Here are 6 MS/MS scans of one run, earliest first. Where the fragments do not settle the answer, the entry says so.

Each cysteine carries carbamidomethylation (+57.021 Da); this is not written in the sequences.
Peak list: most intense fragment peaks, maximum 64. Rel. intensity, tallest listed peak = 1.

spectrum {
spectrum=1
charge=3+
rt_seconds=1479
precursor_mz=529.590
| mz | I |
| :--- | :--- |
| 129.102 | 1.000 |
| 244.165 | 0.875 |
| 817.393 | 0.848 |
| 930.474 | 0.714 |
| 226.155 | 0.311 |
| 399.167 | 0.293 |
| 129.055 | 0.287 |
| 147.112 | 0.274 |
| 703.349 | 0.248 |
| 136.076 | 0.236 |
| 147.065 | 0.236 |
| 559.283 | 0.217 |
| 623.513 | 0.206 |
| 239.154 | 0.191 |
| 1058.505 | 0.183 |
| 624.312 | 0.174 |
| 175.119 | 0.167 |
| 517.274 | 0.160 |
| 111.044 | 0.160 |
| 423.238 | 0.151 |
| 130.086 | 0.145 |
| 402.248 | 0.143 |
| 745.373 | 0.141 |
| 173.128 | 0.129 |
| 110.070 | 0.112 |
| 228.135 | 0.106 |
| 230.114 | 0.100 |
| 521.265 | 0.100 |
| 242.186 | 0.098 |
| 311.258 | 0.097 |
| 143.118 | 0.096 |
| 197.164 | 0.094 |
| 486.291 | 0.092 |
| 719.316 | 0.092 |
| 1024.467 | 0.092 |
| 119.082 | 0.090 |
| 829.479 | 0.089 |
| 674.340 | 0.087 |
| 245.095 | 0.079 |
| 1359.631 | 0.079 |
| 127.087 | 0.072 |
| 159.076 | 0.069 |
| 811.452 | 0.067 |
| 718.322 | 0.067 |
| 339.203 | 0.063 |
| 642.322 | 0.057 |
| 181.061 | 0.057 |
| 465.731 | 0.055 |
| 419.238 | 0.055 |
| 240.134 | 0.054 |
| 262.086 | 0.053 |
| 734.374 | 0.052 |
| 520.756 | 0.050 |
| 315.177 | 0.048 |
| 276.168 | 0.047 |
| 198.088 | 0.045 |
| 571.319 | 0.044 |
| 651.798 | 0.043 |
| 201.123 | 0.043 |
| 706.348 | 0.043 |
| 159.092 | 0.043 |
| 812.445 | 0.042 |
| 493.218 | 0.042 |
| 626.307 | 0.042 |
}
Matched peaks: 175.119 = y1; 276.168 = y2; 559.283 = y5; 706.348 = y6; 571.319 = b5; 734.374 = b6; 315.177 = y3-H2O; 239.154 = b2-H2O; 240.134 = b2-NH3; 136.076 = imm Y
Match: KQQSVYM(+15.99)FPEGTR
Estimated confidence: strong, 85%
Other contenders: something else (very weak, 15%)
Organism: Sordaria macrospora | Measured neutral mass: 1585.748 Da | Stretches of unproven order: K1-V5, P9-G11

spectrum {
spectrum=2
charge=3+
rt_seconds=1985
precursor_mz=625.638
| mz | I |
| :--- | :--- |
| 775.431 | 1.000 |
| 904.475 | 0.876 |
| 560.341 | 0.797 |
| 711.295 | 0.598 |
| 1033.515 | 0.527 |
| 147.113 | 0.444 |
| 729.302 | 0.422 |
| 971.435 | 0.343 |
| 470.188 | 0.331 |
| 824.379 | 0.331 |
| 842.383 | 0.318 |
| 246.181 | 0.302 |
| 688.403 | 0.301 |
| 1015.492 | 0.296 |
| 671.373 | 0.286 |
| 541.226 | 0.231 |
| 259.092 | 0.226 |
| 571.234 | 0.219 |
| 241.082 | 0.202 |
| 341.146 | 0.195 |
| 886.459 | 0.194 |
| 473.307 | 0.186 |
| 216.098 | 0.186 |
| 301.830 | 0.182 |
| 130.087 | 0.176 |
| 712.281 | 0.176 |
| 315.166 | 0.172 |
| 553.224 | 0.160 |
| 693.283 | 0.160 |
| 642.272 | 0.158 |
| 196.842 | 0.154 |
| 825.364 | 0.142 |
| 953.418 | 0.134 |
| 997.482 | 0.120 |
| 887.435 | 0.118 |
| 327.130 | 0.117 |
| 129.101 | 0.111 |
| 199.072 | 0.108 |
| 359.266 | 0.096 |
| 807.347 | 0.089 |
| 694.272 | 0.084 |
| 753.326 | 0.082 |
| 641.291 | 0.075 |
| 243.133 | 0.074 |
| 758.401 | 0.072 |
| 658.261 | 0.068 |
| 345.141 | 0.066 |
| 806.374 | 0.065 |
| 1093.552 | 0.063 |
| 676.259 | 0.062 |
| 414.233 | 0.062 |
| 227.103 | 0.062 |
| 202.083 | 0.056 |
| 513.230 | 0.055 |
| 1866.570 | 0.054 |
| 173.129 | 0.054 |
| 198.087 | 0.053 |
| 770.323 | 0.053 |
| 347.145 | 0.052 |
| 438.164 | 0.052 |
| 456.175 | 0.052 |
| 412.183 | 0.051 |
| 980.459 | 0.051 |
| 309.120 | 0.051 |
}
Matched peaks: 147.113 = y1; 246.181 = y2; 359.266 = y3; 473.307 = y4; 560.341 = y5; 688.403 = y6; 775.431 = y7; 904.475 = y8; 1033.515 = y9; 412.183 = b4; 541.226 = b5; 642.272 = b6; 729.302 = b7; 842.383 = b8; 971.435 = b9; 129.101 = y1-H2O; 130.087 = y1-NH3; 671.373 = y6-NH3; 758.401 = y7-NH3; 886.459 = y8-H2O; 711.295 = b7-H2O; 712.281 = b7-NH3; 824.379 = b8-H2O; 825.364 = b8-NH3; 953.418 = b9-H2O; 513.230 = a5; 198.087 = int. SQ-H2O; 202.083 = int. SN; 216.098 = int. SQ; 227.103 = int. PE; 241.082 = int. EE-H2O; 243.133 = int. IE; 259.092 = int. EE; 315.166 = int. SNL; 327.130 = int. NET-H2O; 341.146 = int. PEN; 345.141 = int. NET; 414.233 = int. SNLV; 470.188 = int. PENE; 571.234 = int. PENET
Match: APENETSIEESQSNLVK
Estimated confidence: very strong, 98%
Other contenders: none
Organism: Sordaria macrospora | Measured neutral mass: 1873.892 Da | Stretches of unproven order: A1-N4

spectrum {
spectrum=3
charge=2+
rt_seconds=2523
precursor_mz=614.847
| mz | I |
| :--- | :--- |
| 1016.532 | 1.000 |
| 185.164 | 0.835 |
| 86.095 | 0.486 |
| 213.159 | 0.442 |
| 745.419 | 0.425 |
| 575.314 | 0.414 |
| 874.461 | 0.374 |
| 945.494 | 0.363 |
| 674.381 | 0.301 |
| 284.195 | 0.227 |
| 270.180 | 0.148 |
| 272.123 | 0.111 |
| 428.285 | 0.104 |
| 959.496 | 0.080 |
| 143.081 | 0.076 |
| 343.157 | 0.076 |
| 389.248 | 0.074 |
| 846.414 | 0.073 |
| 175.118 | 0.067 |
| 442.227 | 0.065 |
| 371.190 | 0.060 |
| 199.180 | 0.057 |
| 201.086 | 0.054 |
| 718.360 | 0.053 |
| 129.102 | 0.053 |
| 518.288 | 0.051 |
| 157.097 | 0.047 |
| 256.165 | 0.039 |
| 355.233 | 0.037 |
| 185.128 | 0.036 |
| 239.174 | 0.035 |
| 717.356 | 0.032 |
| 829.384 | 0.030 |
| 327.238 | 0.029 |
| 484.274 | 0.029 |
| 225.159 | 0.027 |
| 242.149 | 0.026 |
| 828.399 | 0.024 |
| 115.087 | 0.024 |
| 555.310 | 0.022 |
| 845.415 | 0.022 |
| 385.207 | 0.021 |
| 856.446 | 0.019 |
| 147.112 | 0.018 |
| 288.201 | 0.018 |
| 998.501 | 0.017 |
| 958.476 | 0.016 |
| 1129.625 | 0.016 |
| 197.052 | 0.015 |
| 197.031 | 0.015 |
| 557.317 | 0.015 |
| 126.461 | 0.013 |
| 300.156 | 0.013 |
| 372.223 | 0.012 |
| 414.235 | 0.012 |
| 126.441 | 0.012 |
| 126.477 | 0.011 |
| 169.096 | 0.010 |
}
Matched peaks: 175.118 = y1; 288.201 = y2; 389.248 = y3; 518.288 = y4; 575.314 = y5; 674.381 = y6; 745.419 = y7; 874.461 = y8; 945.494 = y9; 1016.532 = y10; 1129.625 = y11; 213.159 = b2; 284.195 = b3; 355.233 = b4; 484.274 = b5; 555.310 = b6; 372.223 = y3-NH3; 856.446 = y8-H2O; 185.164 = a2; 327.238 = a4; 115.087 = int. AA-CO; 129.102 = int. VG-CO; 143.081 = int. AA; 157.097 = int. VG; 185.128 = int. IA; 201.086 = int. AE; 256.165 = int. IAA; 272.123 = int. AAE; 300.156 = int. EAV; 343.157 = int. AAEA; 371.190 = int. AEAV; 385.207 = int. IAAE; 86.095 = imm L/I
Match: VIAAEAVGETLR
Estimated confidence: very strong, 99%
Other contenders: none
Organism: Sordaria macrospora | Measured neutral mass: 1227.679 Da | Stretches of unproven order: none

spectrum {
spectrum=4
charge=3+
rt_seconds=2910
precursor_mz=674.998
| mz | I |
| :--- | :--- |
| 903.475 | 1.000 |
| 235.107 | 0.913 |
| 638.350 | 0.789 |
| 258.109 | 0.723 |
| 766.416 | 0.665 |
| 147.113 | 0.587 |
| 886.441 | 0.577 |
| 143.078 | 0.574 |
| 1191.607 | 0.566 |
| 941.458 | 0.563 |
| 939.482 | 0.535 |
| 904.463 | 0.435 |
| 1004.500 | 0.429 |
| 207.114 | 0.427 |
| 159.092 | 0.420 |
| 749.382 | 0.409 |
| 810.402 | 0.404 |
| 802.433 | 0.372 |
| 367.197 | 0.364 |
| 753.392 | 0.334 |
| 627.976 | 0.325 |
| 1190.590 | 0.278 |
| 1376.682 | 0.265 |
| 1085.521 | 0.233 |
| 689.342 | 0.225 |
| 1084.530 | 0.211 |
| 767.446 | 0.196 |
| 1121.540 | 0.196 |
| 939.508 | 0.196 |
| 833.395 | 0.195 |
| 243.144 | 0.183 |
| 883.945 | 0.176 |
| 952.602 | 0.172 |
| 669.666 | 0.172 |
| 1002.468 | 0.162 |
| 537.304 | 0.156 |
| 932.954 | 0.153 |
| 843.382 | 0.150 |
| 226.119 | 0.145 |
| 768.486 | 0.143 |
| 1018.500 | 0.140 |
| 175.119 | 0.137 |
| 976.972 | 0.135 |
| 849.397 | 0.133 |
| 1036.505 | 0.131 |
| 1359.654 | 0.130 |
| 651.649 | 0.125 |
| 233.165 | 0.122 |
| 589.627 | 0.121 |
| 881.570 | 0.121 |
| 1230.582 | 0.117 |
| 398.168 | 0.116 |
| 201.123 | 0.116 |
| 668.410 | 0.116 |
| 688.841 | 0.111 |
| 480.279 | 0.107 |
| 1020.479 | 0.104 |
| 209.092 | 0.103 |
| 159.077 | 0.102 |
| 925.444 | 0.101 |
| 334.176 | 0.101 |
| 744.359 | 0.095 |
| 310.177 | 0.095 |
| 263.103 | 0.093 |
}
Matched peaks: 147.113 = y1; 310.177 = y2; 367.197 = y3; 480.279 = y4; 537.304 = y5; 638.350 = y6; 766.416 = y7; 903.475 = y8; 1190.590 = y10; 1376.682 = y11; 688.841 = y11 2+; 258.109 = b3; 833.395 = b7; 749.382 = y7-NH3; 886.441 = y8-NH3; 1359.654 = y11-NH3; 159.077 = int. TG; 235.107 = int. DF-CO; 243.144 = int. NK; 263.103 = int. DF; 334.176 = int. LGY; 159.092 = imm W
Match: AADFNKWWTHQTGLGYK
Estimated confidence: very strong, 99%
Other contenders: none
Organism: Sordaria macrospora | Measured neutral mass: 2021.972 Da | Stretches of unproven order: A1-D3, F4-K6, W8-T9

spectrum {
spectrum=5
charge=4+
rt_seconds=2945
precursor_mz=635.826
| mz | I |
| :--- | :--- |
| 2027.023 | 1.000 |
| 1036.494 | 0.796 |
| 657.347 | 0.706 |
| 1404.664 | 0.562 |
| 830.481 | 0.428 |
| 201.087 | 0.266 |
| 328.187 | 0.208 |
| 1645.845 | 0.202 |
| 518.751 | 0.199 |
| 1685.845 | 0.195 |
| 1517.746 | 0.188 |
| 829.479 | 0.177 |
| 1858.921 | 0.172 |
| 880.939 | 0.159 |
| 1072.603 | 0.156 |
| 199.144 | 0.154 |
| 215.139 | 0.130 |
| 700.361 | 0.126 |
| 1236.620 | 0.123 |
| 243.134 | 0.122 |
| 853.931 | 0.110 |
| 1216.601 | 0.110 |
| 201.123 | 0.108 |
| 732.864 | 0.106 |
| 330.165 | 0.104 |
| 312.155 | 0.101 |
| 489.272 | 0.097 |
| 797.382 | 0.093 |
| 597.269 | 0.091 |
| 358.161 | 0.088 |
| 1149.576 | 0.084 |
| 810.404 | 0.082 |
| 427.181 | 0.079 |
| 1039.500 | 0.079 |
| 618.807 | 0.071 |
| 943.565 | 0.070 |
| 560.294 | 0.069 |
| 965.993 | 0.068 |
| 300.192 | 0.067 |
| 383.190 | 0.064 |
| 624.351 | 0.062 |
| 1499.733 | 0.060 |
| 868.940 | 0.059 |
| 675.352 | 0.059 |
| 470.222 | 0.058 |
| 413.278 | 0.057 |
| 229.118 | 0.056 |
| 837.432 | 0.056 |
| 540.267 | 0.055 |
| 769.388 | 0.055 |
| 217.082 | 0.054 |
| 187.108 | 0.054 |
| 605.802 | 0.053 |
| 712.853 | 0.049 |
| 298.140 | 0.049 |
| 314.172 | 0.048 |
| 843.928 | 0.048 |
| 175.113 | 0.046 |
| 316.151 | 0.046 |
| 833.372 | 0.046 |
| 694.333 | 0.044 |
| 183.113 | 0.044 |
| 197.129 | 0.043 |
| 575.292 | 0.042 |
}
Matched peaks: 560.294 = y4; 657.347 = y5; 187.108 = b2; 300.192 = b3; 413.278 = b4; 1685.845 = b16; 837.432 = y7-H2O; 605.802 = y11-NH3 2+
Match: SVILLHACAHNPTGVDPTPAQWR
Estimated confidence: strong, 90%
Other contenders: none
Organism: Sordaria macrospora | Measured neutral mass: 2539.275 Da | Stretches of unproven order: S1-V2, L5-D16, P17-T18, A20-R23
Likely interfering peptide: AELEDLSLPEADKEYGK, 3+, precursor 636.31. Ions: 201.087 = b2; 314.172 = b3; 810.404 = y7; 1036.494 = y9; 1149.576 = y10; 1236.620 = y11

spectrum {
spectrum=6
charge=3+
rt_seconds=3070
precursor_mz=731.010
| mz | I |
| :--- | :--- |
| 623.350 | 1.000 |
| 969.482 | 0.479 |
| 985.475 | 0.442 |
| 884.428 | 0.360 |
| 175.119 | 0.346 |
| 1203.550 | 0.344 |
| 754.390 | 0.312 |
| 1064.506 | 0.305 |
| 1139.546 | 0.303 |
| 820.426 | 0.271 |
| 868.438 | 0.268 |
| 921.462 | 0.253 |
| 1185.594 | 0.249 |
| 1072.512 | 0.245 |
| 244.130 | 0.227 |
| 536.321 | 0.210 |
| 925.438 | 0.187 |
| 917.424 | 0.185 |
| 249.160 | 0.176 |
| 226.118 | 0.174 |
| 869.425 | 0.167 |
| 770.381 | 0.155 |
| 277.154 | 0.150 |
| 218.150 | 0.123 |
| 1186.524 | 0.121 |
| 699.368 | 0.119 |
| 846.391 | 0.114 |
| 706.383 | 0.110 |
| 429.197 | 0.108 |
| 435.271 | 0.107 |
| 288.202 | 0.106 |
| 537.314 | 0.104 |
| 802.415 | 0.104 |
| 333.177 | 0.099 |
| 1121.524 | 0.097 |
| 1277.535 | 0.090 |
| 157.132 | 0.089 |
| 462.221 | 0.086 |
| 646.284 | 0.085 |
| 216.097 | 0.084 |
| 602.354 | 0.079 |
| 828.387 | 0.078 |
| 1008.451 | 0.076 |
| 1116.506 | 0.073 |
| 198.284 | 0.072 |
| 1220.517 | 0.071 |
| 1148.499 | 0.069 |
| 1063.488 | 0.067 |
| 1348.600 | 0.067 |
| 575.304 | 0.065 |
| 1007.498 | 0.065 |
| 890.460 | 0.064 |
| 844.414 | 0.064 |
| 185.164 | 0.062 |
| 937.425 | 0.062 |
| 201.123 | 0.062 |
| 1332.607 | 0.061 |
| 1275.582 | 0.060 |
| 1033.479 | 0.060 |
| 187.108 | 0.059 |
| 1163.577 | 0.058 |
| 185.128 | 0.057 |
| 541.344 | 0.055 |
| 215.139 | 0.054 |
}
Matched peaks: 175.119 = y1; 288.202 = y2; 435.271 = y3; 536.321 = y4; 623.350 = y5; 754.390 = y6; 868.438 = y7; 969.482 = y8; 1116.506 = y9; 1203.550 = y10; 699.368 = b7; 846.391 = b8; 917.424 = b9; 1139.546 = y10-CH4SO; 1186.524 = y10-NH3; 828.387 = b8-H2O; 187.108 = a2
Match: VDKPASTM(+15.99)AASM(+15.99)TNMSTFLR
Estimated confidence: weak, 55%
Other contenders: VDKPASTM(+15.99)AASMTNM(+15.99)STFLR (weak, 40%)
The peaks do not settle the modification site.
Organism: Sordaria macrospora | Measured neutral mass: 2190.008 Da

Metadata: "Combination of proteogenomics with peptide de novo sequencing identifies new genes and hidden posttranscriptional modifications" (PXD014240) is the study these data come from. The origin of the sample is Sordaria macrospora. Sample details: strain: R19027 (wild type); genotype: wild type; genome: PRJNA391581; material: mycelium; time: 7 days; medium: BMM liquid medium; method: trypsin digestion, pH 8. Peptides were generated by digestion with trypsin.